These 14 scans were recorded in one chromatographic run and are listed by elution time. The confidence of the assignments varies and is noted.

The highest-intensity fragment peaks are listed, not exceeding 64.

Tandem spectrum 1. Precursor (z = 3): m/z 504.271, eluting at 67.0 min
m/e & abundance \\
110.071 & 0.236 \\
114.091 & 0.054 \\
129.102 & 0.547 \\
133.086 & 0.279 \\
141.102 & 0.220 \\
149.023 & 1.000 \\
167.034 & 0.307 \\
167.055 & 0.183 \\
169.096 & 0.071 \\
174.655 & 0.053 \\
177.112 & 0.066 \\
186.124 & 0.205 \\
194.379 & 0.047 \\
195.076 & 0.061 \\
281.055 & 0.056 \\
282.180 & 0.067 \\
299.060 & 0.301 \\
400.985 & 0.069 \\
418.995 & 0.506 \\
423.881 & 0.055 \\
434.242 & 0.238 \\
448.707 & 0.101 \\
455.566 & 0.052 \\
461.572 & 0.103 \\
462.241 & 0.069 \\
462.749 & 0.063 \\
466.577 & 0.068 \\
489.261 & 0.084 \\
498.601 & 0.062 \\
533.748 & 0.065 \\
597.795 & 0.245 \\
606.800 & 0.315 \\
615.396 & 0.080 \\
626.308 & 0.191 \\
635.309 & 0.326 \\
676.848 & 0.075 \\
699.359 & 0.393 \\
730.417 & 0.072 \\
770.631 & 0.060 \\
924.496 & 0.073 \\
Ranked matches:
1. IKETDH(cam)DQAIRK: very weak
2. IK(cam)ETDHDQAIRK: very weak
Same sequence; the site is what is uncertain.
Fragment ions (first sequence): 110.071 -> immonium H; 129.102 -> y1-H2O; 177.112 -> b3-H2O^2; 448.707 -> b7^2; 462.749 -> y7^2; 615.396 -> y5; 626.308 -> y10-H2O^2; 635.309 -> y10^2; 699.359 -> y11^2; 730.417 -> y6; 924.496 -> y7

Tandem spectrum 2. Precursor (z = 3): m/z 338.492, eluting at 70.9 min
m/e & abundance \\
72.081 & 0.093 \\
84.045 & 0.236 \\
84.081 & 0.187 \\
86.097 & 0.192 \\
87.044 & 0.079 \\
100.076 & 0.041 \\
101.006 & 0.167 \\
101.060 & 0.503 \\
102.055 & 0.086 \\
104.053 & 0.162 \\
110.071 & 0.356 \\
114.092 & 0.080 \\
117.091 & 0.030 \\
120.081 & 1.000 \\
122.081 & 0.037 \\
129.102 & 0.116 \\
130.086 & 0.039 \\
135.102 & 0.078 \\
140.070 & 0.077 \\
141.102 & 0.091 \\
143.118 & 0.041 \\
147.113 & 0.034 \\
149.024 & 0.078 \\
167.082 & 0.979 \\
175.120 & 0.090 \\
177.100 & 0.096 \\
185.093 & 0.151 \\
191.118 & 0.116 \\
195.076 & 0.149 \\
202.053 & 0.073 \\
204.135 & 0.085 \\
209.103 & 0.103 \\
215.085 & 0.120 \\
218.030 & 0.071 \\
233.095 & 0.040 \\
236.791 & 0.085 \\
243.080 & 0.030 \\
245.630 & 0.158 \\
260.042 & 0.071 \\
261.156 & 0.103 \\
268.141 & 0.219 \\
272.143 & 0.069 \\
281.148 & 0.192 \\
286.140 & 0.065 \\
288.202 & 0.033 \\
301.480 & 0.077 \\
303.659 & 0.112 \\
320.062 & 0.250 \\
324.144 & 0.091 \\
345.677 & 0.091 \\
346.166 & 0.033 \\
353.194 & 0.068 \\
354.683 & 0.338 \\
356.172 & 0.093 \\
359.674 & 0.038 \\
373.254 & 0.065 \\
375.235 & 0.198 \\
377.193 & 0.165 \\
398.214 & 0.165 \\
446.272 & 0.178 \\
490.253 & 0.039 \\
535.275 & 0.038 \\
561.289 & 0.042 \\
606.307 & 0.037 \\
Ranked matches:
1. EMFAHH(cam)GK: moderate
Fragment ions: 84.045 -> immonium E-H2O; 84.081 -> immonium K-NH3; 102.055 -> a1; 104.053 -> immonium M; 110.071 -> immonium H; 120.081 -> immonium F; 129.102 -> y1-H2O; 130.086 -> y1-NH3; 147.113 -> y1; 204.135 -> y2; 233.095 -> a2; 243.080 -> b2-H2O; 268.141 -> y4^2; 303.659 -> y5^2; 356.172 -> int. FAH; 377.193 -> y6^2; 398.214 -> y3; 535.275 -> y4; 606.307 -> y5

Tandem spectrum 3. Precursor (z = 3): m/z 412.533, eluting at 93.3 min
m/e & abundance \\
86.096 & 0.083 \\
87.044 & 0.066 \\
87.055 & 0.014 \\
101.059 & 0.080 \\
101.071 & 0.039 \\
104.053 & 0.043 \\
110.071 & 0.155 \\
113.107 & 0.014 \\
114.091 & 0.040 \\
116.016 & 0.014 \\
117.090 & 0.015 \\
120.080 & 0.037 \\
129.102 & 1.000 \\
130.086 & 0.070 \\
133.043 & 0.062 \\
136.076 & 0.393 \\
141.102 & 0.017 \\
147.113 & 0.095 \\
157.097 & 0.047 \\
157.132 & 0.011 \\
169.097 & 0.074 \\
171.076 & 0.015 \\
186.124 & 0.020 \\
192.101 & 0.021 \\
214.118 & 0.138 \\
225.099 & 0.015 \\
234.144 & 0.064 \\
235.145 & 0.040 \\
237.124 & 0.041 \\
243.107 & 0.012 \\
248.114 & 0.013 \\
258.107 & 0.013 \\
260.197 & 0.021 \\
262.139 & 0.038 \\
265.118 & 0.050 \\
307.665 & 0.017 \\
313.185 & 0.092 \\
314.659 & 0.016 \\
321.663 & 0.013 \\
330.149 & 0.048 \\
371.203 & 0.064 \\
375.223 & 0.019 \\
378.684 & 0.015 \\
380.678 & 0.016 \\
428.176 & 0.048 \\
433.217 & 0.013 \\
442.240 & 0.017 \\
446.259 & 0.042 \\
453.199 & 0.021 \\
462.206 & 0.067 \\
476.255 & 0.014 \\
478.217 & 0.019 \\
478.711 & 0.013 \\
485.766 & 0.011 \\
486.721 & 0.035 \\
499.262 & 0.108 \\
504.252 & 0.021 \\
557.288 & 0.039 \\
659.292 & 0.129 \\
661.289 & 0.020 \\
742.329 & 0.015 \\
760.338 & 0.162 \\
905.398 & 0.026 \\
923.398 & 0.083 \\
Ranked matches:
1. (cam)-VGVYTC(cam)GAHSK: strong
Species: Helicobacter pylori; Residues the ladder does not order: none
Fragment ions: 110.071 -> immonium H; 129.102 -> a1; 130.086 -> y1-NH3; 133.043 -> immonium C(cam); 136.076 -> immonium Y; 147.113 -> y1; 157.097 -> b1; 186.124 -> a2; 214.118 -> b2; 225.099 -> int. HS; 234.144 -> y2; 237.124 -> int. YT-CO; 265.118 -> int. YT; 313.185 -> b3; 330.149 -> y6^2; 371.203 -> y3; 380.678 -> y7^2; 442.240 -> y4; 453.199 -> y8-H2O^2; 462.206 -> y8^2; 476.255 -> b4; 499.262 -> y5; 659.292 -> y6; 742.329 -> y7-H2O; 760.338 -> y7; 905.398 -> y8-H2O; 923.398 -> y8

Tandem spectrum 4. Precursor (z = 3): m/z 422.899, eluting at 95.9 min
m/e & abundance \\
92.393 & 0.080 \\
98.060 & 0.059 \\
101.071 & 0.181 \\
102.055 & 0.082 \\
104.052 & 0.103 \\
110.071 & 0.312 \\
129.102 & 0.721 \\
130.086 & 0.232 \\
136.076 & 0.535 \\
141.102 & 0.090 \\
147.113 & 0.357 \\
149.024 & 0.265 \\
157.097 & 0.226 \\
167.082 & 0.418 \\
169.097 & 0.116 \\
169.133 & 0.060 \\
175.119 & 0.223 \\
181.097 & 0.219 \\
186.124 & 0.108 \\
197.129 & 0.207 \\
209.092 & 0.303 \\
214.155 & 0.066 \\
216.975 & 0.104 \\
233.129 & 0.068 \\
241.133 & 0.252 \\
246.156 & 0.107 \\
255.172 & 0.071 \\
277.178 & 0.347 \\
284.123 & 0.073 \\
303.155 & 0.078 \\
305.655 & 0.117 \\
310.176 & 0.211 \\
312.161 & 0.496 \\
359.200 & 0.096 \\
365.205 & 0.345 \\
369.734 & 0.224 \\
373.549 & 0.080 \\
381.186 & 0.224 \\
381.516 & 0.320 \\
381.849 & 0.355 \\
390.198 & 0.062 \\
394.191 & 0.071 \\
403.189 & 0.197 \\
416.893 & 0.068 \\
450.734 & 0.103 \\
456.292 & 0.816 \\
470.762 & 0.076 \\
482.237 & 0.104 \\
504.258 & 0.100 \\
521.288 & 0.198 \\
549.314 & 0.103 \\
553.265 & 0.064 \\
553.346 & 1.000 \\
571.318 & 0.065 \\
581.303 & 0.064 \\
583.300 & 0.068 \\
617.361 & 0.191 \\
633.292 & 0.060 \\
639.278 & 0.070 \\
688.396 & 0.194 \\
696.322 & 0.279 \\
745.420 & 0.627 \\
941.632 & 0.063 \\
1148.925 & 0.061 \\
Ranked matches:
1. QPTSDK(cam)PPIAR: moderate
Fragment ions: 101.071 -> a1; 175.119 -> y1; 209.092 -> b2-NH3; 246.156 -> y2; 277.178 -> y5^2; 369.734 -> y6^2; 416.893 -> p-H2O^3; 456.292 -> y4; 470.762 -> y8^2; 521.288 -> y9^2; 553.346 -> y5

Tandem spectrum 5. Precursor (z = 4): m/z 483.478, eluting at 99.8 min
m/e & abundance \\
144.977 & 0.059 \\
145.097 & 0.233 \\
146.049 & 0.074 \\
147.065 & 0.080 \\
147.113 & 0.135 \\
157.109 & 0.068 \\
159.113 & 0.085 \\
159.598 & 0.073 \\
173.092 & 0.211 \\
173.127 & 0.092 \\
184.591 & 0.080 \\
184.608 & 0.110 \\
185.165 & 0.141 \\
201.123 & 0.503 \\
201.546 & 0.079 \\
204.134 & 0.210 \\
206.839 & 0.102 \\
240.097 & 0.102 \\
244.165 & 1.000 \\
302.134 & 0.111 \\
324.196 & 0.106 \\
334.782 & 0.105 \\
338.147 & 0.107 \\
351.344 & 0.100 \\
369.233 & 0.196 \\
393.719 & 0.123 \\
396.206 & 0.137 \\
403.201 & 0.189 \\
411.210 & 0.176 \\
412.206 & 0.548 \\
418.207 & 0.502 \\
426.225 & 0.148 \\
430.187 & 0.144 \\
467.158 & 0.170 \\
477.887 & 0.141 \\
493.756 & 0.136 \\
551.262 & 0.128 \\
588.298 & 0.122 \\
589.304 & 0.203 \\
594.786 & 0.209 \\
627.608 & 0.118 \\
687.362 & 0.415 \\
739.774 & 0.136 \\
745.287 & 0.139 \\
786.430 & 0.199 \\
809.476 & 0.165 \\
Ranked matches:
1. TAEQQNASDAEVSH(cam)MKK: weak
2. TAEQQNASDAEVSHMK(cam)K: very weak
3. TAEQQNASDAEVSHM(cam)KK: very weak
Same sequence; the site is what is uncertain.
Fragment ions (first sequence): 145.097 -> a2; 147.113 -> y1; 173.092 -> b2; 302.134 -> b3; 393.719 -> y6^2; 430.187 -> b4; 493.756 -> y8^2; 594.786 -> y10^2; 687.362 -> y5; 786.430 -> y6

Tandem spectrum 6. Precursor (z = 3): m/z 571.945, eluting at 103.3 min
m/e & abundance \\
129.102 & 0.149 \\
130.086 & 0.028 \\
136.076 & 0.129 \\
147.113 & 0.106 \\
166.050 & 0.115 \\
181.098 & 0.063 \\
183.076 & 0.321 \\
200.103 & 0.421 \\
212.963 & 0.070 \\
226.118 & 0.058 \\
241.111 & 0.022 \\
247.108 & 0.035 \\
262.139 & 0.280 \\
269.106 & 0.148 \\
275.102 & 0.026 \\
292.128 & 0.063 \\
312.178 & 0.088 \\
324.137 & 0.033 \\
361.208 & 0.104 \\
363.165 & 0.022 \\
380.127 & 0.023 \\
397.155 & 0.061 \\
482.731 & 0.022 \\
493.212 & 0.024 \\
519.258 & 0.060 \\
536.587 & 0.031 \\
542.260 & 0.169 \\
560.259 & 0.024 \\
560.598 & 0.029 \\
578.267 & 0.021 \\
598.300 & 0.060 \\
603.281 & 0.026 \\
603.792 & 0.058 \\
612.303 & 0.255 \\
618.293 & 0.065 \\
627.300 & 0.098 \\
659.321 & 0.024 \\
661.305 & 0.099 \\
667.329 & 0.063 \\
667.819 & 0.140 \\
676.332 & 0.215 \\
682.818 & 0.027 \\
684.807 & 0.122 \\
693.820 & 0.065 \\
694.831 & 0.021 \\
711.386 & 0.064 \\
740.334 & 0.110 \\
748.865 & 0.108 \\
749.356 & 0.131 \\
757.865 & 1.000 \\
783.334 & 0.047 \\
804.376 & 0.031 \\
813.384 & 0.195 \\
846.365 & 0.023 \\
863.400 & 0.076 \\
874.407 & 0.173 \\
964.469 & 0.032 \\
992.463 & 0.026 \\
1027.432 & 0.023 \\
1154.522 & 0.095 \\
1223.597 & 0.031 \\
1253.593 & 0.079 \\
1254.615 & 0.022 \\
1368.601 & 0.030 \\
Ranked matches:
1. AQYQGYRDENKVN(deam)K: strong
Residues the ladder does not order: A1-Q2, G5-K11
Fragment ions: 129.102 -> y1-H2O; 130.086 -> y1-NH3; 136.076 -> immonium Y; 147.113 -> y1; 183.076 -> b2-NH3; 200.103 -> b2; 262.139 -> y2; 292.128 -> int. QY; 361.208 -> y3; 363.165 -> b3; 603.792 -> y10-NH3^2; 612.303 -> y10^2; 667.329 -> y11-H2O^2; 667.819 -> y11-NH3^2; 676.332 -> y11^2; 748.865 -> y12-H2O^2; 749.356 -> y12-NH3^2; 757.865 -> y12^2; 813.384 -> y13-NH3^2; 1223.597 -> y10

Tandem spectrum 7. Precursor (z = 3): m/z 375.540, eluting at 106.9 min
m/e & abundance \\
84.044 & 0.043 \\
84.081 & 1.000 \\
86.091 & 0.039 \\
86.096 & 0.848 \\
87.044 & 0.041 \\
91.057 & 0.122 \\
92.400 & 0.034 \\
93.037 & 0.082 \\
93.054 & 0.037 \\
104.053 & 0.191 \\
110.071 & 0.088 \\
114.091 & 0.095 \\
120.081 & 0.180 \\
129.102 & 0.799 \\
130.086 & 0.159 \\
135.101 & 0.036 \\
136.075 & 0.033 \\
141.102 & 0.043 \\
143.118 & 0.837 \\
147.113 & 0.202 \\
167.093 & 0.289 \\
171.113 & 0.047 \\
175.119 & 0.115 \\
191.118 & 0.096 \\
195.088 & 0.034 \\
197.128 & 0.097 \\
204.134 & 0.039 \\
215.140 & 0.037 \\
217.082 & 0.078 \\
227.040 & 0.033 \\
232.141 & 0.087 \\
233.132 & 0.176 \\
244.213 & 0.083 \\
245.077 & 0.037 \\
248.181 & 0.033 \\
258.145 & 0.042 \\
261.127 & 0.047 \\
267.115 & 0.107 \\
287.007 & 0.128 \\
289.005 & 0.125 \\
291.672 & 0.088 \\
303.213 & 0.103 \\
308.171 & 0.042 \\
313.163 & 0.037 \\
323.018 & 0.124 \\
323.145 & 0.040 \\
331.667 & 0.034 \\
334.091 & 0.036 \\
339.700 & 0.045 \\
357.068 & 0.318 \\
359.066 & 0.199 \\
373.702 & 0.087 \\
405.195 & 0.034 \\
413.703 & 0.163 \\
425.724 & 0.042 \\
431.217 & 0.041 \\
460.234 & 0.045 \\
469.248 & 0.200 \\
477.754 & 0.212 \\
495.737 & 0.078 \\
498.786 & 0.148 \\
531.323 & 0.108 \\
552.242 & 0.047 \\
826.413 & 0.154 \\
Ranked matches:
1. GLKDELH(cam)QK: moderate
Fragment ions: 84.044 -> immonium E-H2O; 84.081 -> immonium K-NH3; 86.096 -> immonium L/I; 110.071 -> immonium H; 129.102 -> y1-H2O; 130.086 -> y1-NH3; 141.102 -> b3-H2O^2; 143.118 -> a2; 147.113 -> y1; 171.113 -> b2; 258.145 -> y2-NH3; 291.672 -> y4^2; 405.195 -> y6-NH3^2; 413.703 -> y6^2; 425.724 -> b7^2; 469.248 -> y3; 477.754 -> y7^2; 552.242 -> int. DELH(cam); 826.413 -> y6

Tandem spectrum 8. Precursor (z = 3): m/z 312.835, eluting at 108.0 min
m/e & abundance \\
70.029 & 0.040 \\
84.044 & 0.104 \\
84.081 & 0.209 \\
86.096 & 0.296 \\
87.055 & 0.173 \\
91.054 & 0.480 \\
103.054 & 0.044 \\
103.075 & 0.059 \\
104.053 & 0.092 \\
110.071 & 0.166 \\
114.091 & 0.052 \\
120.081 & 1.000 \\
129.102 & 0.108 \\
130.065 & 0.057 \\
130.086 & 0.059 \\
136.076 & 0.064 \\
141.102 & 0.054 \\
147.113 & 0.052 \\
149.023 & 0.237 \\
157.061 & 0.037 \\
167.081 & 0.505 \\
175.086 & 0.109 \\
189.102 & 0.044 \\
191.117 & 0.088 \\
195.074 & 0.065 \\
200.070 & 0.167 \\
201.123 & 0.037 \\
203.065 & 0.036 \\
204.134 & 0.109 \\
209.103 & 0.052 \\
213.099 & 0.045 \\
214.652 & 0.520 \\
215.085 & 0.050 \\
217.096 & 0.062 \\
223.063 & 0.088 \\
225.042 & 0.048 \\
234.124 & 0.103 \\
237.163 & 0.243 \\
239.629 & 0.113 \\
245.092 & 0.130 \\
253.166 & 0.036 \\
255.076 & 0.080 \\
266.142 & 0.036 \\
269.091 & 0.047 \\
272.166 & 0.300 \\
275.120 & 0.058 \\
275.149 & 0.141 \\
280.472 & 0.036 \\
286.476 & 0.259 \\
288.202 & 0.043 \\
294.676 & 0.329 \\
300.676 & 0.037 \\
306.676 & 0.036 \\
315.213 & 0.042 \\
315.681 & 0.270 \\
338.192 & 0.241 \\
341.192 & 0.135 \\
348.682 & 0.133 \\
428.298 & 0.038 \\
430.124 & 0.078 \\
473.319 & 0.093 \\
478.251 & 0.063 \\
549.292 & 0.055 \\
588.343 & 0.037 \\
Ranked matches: unidentified

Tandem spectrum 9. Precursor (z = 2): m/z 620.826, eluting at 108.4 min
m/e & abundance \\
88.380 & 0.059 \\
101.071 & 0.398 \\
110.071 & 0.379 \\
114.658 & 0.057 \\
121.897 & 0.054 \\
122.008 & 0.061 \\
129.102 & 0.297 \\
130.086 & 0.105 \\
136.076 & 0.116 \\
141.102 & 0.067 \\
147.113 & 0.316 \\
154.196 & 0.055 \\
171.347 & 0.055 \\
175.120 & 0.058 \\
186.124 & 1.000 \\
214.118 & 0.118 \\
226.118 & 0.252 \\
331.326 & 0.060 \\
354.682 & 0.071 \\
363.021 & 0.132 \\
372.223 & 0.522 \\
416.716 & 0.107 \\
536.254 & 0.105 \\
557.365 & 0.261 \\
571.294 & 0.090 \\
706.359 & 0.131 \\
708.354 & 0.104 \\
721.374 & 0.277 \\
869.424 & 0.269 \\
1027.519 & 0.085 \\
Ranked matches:
1. (cam)-GVQGHVAYPQK: weak
Fragment ions: 101.071 -> immonium Q; 110.071 -> immonium H; 129.102 -> y1-H2O; 130.086 -> y1-NH3; 136.076 -> immonium Y; 147.113 -> y1; 186.124 -> a2; 214.118 -> b2; 226.118 -> int. PQ; 372.223 -> y3; 536.254 -> b5; 706.359 -> b7; 869.424 -> b8; 1027.519 -> y9

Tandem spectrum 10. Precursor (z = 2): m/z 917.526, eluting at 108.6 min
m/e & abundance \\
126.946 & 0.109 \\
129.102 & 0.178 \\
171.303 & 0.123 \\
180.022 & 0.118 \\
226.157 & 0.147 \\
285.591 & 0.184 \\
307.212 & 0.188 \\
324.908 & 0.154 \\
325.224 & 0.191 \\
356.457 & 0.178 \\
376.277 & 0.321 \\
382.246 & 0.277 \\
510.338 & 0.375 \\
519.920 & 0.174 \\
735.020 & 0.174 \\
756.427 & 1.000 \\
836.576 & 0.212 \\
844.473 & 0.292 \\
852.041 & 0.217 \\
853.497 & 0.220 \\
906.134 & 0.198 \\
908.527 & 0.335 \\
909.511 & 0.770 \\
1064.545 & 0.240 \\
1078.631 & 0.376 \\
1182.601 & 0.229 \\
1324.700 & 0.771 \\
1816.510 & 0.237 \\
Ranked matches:
1. KPVK(cam)PVKEDPQELAAK: very weak
Fragment ions: 129.102 -> y1-H2O; 226.157 -> b2; 307.212 -> b3-H2O; 325.224 -> b3; 382.246 -> int. PVK(cam); 510.338 -> b4; 756.427 -> y7; 844.473 -> b15^2; 908.527 -> p-H2O^2; 1078.631 -> b9; 1324.700 -> y12

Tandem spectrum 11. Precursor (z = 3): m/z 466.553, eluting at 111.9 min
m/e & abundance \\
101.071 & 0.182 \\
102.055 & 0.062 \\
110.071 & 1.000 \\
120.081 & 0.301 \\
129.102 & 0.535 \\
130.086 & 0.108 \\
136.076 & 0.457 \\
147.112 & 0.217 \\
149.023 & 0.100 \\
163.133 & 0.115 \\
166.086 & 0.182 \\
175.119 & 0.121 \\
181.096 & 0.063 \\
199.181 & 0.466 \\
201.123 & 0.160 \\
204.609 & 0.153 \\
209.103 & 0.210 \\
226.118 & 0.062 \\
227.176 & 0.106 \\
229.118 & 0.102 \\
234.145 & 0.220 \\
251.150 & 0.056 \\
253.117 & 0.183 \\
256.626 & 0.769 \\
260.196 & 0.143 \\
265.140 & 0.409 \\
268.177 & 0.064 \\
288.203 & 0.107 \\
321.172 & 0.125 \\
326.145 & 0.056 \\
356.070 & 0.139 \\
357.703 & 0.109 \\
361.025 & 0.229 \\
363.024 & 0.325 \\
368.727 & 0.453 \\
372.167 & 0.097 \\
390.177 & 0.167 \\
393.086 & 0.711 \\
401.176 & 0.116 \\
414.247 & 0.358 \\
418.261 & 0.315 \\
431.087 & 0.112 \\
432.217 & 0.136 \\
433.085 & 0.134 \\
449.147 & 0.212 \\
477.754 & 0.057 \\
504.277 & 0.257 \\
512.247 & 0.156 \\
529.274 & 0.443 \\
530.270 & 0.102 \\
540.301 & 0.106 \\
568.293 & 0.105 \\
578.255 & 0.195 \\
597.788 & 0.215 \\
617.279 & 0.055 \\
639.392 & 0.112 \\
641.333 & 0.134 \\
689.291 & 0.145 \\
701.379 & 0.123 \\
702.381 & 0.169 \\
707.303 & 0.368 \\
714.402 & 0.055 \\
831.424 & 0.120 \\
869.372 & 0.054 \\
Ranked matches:
1. KREN(deam)YQSTHSF: very strong
Species: Helicobacter pylori; Residues the ladder does not order: K1-E3, Y5-Q6, S7-T8
Fragment ions: 101.071 -> immonium Q; 102.055 -> immonium E; 110.071 -> immonium H; 120.081 -> immonium F; 136.076 -> immonium Y; 166.086 -> y1; 253.117 -> y2; 256.626 -> b4-NH3^2; 265.140 -> b4^2; 268.177 -> b2-NH3; 326.145 -> int. STH; 372.167 -> y3-H2O; 390.177 -> y3; 401.176 -> int. REN(deam); 414.247 -> b3; 512.247 -> b4-NH3; 529.274 -> b4; 578.255 -> y5; 689.291 -> y6-NH3; 869.372 -> y7

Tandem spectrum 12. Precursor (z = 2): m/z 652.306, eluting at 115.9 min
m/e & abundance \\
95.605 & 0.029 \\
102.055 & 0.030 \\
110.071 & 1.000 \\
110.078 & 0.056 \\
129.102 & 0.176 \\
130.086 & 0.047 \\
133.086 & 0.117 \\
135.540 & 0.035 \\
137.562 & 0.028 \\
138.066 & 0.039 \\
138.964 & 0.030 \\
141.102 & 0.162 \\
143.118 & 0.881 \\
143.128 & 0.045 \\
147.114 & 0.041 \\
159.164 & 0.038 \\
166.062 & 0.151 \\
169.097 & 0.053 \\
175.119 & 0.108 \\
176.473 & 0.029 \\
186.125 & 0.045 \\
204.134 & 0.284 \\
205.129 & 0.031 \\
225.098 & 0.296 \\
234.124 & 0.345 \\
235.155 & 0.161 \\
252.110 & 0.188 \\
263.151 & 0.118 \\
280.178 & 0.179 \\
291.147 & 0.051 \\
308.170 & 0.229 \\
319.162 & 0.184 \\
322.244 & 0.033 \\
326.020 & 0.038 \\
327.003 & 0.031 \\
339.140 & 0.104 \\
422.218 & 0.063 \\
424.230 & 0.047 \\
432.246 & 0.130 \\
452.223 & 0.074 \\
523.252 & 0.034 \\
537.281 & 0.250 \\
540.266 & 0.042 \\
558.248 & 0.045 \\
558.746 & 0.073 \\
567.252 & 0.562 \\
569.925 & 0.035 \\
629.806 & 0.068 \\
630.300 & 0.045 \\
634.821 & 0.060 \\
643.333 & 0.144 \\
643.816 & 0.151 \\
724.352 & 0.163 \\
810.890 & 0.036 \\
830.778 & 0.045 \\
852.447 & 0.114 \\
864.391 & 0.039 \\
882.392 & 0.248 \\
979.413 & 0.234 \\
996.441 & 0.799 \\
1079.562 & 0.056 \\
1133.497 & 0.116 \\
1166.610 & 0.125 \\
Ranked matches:
1. (cam)-IHNTEDGFASR: moderate
Fragment ions: 102.055 -> immonium E; 110.071 -> immonium H; 143.118 -> a1; 175.119 -> y1; 252.110 -> int. HN; 280.178 -> a2; 308.170 -> b2; 422.218 -> b3; 523.252 -> b4; 537.281 -> y5; 558.248 -> y10-H2O^2; 558.746 -> y10-NH3^2; 567.252 -> y10^2; 864.391 -> y8-H2O; 882.392 -> y8; 979.413 -> y9-NH3; 996.441 -> y9; 1133.497 -> y10

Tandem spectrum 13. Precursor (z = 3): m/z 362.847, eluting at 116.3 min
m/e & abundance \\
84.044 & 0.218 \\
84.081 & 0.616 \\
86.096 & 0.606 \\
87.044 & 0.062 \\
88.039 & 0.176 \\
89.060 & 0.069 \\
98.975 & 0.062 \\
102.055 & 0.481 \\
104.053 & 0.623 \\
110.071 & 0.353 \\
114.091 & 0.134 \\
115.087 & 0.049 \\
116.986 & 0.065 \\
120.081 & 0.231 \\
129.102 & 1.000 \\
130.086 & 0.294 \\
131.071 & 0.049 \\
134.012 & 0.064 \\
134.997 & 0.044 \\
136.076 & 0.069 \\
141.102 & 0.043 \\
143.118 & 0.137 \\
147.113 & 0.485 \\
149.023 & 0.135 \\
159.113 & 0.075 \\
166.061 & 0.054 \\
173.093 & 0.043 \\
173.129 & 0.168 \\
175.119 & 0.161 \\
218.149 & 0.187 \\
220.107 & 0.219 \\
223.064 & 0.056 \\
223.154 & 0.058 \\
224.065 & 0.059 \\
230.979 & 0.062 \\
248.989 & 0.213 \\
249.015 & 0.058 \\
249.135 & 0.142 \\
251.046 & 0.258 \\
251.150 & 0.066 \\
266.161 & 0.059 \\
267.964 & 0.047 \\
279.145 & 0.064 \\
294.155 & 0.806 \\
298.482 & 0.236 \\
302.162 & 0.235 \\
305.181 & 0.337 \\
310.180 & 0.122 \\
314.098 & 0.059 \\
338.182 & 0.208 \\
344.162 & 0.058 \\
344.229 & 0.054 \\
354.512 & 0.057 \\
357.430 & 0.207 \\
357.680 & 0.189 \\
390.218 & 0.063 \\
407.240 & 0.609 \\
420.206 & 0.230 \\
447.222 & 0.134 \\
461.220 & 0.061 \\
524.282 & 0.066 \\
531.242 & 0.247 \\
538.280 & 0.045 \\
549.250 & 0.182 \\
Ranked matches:
1. (cam)-VHLMEDSAK: weak
2. VH(cam)LMEDSAK: very weak
Same sequence; the site is what is uncertain.
Fragment ions (first sequence): 84.044 -> immonium E-H2O; 84.081 -> immonium K-NH3; 86.096 -> immonium L/I; 88.039 -> immonium D; 102.055 -> immonium E; 104.053 -> immonium M; 110.071 -> immonium H; 129.102 -> a1; 130.086 -> y1-NH3; 147.113 -> y1; 218.149 -> y2; 223.154 -> int. HL-CO; 251.150 -> int. HL; 266.161 -> a2; 294.155 -> b2; 305.181 -> y3; 407.240 -> b3; 420.206 -> y4; 531.242 -> y5-H2O; 538.280 -> b4; 549.250 -> y5

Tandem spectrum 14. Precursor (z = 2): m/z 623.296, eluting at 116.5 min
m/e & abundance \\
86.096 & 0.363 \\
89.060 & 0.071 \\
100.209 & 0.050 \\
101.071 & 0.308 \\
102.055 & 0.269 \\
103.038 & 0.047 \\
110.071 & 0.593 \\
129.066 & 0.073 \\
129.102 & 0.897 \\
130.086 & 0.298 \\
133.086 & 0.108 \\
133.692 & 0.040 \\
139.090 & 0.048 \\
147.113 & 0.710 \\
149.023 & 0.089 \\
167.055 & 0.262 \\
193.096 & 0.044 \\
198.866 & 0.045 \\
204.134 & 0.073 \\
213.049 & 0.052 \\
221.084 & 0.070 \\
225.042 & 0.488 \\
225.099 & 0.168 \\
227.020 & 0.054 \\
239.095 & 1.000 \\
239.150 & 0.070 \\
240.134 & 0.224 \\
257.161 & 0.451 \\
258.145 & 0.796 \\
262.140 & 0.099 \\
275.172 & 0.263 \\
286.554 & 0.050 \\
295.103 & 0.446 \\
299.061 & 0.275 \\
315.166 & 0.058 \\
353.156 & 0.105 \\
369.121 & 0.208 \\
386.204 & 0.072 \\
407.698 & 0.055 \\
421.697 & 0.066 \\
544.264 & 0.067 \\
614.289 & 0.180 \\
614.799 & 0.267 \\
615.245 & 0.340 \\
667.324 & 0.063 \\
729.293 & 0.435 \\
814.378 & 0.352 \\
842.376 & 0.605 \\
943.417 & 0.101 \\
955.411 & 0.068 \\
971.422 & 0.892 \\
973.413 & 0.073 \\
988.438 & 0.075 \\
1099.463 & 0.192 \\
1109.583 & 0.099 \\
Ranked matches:
1. TGH(cam)FDNLEQK: moderate
2. (cam)-TGHFDNLEQK: very weak
Same sequence; the site is what is uncertain.
Fragment ions (first sequence): 86.096 -> immonium L/I; 101.071 -> immonium Q; 102.055 -> immonium E; 110.071 -> immonium H; 129.102 -> y1-H2O; 130.086 -> y1-NH3; 147.113 -> y1; 257.161 -> y2-H2O; 258.145 -> y2-NH3; 275.172 -> y2; 353.156 -> b3; 386.204 -> y3-H2O; 421.697 -> b7^2; 544.264 -> y8^2; 614.289 -> p-H2O^2; 615.245 -> b5; 729.293 -> b6; 814.378 -> a7; 842.376 -> b7; 971.422 -> b8

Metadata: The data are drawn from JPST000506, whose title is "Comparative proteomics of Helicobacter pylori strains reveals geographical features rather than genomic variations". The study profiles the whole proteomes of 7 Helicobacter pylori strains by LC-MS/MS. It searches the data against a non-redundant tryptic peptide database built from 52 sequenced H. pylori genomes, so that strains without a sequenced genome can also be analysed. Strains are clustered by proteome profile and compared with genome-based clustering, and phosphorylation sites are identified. The sample: organism: Helicobacter pylori. Protease for the digest: trypsin.